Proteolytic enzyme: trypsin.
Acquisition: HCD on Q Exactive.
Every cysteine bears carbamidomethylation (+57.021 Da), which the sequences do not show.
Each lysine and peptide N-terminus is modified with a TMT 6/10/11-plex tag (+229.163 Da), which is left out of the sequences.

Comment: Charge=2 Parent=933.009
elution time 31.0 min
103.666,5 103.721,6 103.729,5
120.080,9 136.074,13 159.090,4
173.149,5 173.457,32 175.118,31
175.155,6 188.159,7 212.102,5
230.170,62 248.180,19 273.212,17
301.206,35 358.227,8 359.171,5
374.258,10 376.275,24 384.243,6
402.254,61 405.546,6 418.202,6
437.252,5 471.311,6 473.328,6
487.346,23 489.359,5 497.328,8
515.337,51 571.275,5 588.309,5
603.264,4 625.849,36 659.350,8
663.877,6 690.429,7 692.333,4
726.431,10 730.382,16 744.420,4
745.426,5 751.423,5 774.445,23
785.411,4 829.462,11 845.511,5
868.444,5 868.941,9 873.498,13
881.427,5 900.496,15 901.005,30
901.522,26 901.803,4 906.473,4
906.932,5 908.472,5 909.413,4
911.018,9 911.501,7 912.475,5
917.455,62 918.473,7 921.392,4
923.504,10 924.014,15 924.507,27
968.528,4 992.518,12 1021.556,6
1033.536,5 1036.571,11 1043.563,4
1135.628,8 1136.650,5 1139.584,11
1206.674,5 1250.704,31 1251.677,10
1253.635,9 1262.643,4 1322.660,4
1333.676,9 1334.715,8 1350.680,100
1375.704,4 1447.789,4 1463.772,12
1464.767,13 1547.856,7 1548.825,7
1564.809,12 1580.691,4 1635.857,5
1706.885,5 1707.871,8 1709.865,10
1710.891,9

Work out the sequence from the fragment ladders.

For precursor m/z 933.009 and charge 2+: neutral mass 1864.003 Da.

The y ions, taken from the C-terminus, build up from water plus a proton (19.018):
y1 175.118: +156.100 = R
y? 418.202: +243.084 = a gap (could be D + Q, or E + N, or G + W, in either order)
y? 588.309: +170.107 = a gap (could be A + V, or G + L/I, in either order)
y? 659.350: +71.041 = A
y? 730.382: +71.032 = A
y? 829.462: +99.080 = V
y? 992.518: +163.056 = Y
y? 1139.584: +147.066 = F
y? 1253.635: +114.051 = N
y? 1350.680: +97.045 = P
y? 1463.772: +113.092 = L/I
y? 1564.809: +101.037 = T
Subtract the last y ion from the whole peptide (MH+): 300.20 = A with the terminal +229.16

Beginning at a proton (1.007), read the b ions from the N-terminus:
b1 301.206: +300.199 = A with the terminal +229.16
b2 402.254: +101.048 = T
b3 515.337: +113.083 = L/I
b5 726.431: +211.094 = a gap (could be N + P, in either order)
b6 873.498: +147.067 = F
b7 1036.571: +163.073 = Y
b8 1135.628: +99.057 = V
b9 1206.674: +71.046 = A
b? 1334.715: +128.041 = a gap (could be Q, or A + G, in either order)
b? 1447.789: +113.074 = L/I

From b 1334.715, y 588.309 and the neutral mass: 57.01 = G

Partial sequence: ATLPNFYVAAGL<gap 243.084>R. Read L as L or I.

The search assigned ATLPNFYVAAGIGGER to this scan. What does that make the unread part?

GGE accounts for the 243.084 gap (calc. 243.086).
Total: 1864.005 Da calculated, 1864.003 Da from the precursor.

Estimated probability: 99%
Marked peaks: [(1350.680, "y(13)"), (230.170, "cleaved tag"), (402.254, "b(2)"), (515.337, "b(3)"), (301.206, "b(1)"), (175.118, "y(1)"), (924.507, "precursor-NH3^2"), (487.346, "a(3)"), (273.212, "a(1)"), (730.382, "y(8)"), (924.014, "precursor-H2O^2"), (1464.767, "y(14) iso1"), (873.498, "b(6)"), (136.074, "imm. Y"), (1564.809, "y(15)"), (992.518, "y(10)"), (1463.772, "y(14)"), (1139.584, "y(11)"), (829.462, "y(9)"), (1036.571, "b(7)"), (726.431, "b(5)"), (374.258, "a(2)"), (1333.676, "y(13)-NH3"), (120.080, "imm. F"), (1253.635, "y(12)"), (497.328, "b(3)-H2O"), (1334.715, "b(11)"), (1135.628, "b(8)"), (659.350, "y(7)"), (418.202, "y(4)"), (384.243, "b(2)-H2O"), (588.309, "y(6)"), (359.171, "internal PNF"), (212.102, "internal PN"), (845.511, "a(6)"), (1206.674, "b(9)"), (571.275, "y(6)-NH3"), (1447.789, "b(12)")]